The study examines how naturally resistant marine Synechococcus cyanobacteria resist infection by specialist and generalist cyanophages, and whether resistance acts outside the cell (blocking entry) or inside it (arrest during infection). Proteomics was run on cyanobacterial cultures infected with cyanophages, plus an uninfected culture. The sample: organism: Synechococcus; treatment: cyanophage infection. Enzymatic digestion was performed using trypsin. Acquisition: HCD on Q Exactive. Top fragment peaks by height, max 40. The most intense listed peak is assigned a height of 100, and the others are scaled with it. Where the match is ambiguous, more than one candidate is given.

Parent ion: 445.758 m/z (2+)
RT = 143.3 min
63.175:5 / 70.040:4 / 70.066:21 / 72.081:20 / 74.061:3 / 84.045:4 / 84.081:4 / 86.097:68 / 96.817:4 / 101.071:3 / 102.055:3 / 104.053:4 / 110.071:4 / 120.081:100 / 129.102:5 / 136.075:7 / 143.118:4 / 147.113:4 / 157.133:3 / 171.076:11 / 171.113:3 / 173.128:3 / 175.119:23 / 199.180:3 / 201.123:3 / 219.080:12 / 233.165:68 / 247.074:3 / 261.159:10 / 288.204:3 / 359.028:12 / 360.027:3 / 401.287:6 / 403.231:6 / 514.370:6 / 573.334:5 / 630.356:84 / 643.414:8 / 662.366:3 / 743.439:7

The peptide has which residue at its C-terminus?
The residue is arginine (R).

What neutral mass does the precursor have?
With 1.00728 as the proton mass, (m/z − 1.00728) × 2 = 889.501 Da.

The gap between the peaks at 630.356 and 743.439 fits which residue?
The spacing comes out at 113.083. That corresponds to leucine or isoleucine (L/I), residue mass 113.084.

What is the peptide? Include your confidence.
FLGGILDR
Confidence: very high, 98%

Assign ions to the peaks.
imm(L/I) (86.097), imm(F) (120.081), int. LG-CO (143.118), int. LG (171.113), y1 (175.119), a2 (233.165), b2 (261.159), y3 (403.231), y5 (573.334), y6 (630.356), y7 (743.439)